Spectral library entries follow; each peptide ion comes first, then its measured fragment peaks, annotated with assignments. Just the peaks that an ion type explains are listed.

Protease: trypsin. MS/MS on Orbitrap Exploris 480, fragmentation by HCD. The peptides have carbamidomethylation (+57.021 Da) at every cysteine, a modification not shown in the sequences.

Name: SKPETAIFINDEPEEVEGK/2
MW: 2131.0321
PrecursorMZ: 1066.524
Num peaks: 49
129.102 85 y1-H2O
147.113 6 y1
186.125 6 y2-H2O
198.124 8 b2-H2O
199.108 14 b2-NH3
204.134 44 y2
216.134 25 b2
227.103 38 int. PE
310.140 14 int. PET-H2O
315.167 21 y3-H2O
328.150 41 int. PET
333.177 36 y3
356.145 19 int. EPE
399.188 71 int. PETA
432.246 26 y4
442.225 6 b4
455.214 10 int. PEEV
512.271 51 int. PETAI
543.279 9 b5
561.289 16 y5
584.257 13 int. PEEVE
614.316 15 b6
659.341 30 int. PETAIF
709.382 6 b7-H2O
727.400 27 b7
769.374 7 y7-H2O
787.383 85 y7
874.465 15 b8
898.413 12 y8-H2O
916.425 29 y8
949.956 10 y17-H2O++
950.458 15 y17-H2O++ M+1
958.960 26 y17++
959.460 36 y17++ M+1
987.550 14 b9
1031.453 20 y9
1057.528 6 precursor-H2O++
1128.477 7 y10-NH3
1145.497 65 y10
1216.624 10 b11
1258.580 54 y11
1345.668 18 b12
1405.653 100 y12
1518.734 38 y13
1589.770 20 y14
1690.821 15 y15
1700.804 6 b15
1916.914 14 y17
1917.911 22 y17 M+1
Match confidence: 99%

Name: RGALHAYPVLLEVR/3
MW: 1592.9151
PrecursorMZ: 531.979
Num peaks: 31
136.076 27 immonium Y
158.092 2 y1-NH3
169.134 19 int. PV-CO
175.119 17 y1
197.128 11 int. PV
257.162 2 y2-NH3
261.123 2 int. YP
268.159 100 b5++
274.187 14 y2
303.677 52 b6++
310.212 5 int. PVL
385.209 14 b7++
398.252 23 b4
403.230 3 y3
413.264 9 y7++
433.736 3 b8++
483.273 3 b9++
507.317 3 a5
516.314 11 y4
535.312 11 b5
552.343 3 int. PVLLE
578.355 8 a6
589.321 6 b6-NH3
606.349 18 b6
629.399 28 y5
728.468 13 y6
741.416 15 a7
769.409 16 b7
825.519 72 y7
988.583 8 y8
1059.617 5 y9
Match confidence: 99%